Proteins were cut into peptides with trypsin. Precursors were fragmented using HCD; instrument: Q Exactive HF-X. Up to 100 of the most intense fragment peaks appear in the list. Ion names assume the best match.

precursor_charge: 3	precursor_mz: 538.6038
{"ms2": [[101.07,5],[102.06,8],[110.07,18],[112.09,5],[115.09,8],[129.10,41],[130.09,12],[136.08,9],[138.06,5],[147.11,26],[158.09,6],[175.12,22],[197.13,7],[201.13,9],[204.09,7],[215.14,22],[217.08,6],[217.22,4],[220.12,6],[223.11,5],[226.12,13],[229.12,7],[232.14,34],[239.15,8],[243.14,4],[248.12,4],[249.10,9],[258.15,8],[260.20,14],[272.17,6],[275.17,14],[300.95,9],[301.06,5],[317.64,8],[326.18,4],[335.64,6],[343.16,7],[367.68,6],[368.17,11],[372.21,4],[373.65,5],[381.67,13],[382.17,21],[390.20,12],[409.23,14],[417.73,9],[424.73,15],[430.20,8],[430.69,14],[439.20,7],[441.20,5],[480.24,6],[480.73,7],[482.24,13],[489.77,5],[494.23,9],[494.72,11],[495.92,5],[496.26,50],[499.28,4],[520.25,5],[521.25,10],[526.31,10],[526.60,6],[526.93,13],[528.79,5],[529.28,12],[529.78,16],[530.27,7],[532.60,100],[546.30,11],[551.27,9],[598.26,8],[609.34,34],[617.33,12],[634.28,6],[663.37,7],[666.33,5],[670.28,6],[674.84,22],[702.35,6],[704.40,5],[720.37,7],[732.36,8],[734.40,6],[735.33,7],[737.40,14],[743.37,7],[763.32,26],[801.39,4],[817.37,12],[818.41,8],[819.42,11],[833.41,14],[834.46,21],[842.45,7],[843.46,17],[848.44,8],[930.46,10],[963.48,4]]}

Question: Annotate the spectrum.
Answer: 175.12 y1 +R | 409.23 y3 +AY | 496.26 y4 +S | 609.34 y5 +L | 737.40 y6 +Q | 834.46 y7 +P | 417.73 y7^2 | 617.33 y10^2 +RNE | 674.84 y11^2 +D | 743.37 y12^2 +H | 495.92 y12^3 | 439.20 b7^2 | 158.09 y1-NH3 | 720.37 y6-NH3 | 530.27 y9-H2O^2 | 666.33 y11-NH3^2 | 248.12 b2-H2O | 249.10 b2-NH3 | 634.28 b5-NH3 | 317.64 b5-NH3^2 | 763.32 b6-NH3 | 381.67 b6-H2O^2 | 382.17 b6-NH3^2 | 430.20 b7-H2O^2 | 430.69 b7-NH3^2 | 494.23 b8-H2O^2 | 494.72 b8-NH3^2 | 551.27 b9-NH3^2 | 101.07 a1 | 532.60 precursor-H2O^3 | 201.13 internal-LS | 226.12 internal-PQ | 102.06 immonium E | 110.07 immonium H | 112.09 immonium R-NH3 | 136.08 immonium Y

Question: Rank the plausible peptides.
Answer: QHDRNEPQLSAYR [high]